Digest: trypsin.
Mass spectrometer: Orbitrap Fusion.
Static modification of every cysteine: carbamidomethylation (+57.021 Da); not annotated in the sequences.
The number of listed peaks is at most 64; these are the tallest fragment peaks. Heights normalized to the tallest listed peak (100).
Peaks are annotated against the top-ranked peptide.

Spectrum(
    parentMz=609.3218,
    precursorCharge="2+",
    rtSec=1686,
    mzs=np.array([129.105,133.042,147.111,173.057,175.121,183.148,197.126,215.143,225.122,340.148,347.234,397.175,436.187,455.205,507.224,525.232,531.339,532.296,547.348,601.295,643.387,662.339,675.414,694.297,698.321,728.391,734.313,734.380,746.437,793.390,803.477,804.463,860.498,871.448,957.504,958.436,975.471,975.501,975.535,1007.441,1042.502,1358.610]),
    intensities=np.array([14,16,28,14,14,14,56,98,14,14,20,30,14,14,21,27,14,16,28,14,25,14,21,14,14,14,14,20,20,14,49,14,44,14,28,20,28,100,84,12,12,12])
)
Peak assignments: 975.501 -> y10 | 215.143 -> a2 | 803.477 -> y8 | 860.498 -> y9 | 397.175 -> b4-H2O | 147.111 -> y1 | 547.348 -> y5 | 957.504 -> y10-H2O | 525.232 -> b6-H2O | 675.414 -> y6 | 347.234 -> y3 | 746.437 -> y7 | 958.436 -> b10 | 129.105 -> y1-H2O | 173.057 -> int DG | 225.122 -> b2-H2O | 340.148 -> b3-H2O
Call: EIDGGAQTVSLK 99%
Mods: none; Formula: C51H88N14O20; Theoretical neutral mass: 1216.6299 Da; Matched intensity: 53%; Cleavages seen: 9 of 11; Precursor neutral mass: 1216.629 Da; Order not shown by the fragments: E1-I2, T8-V9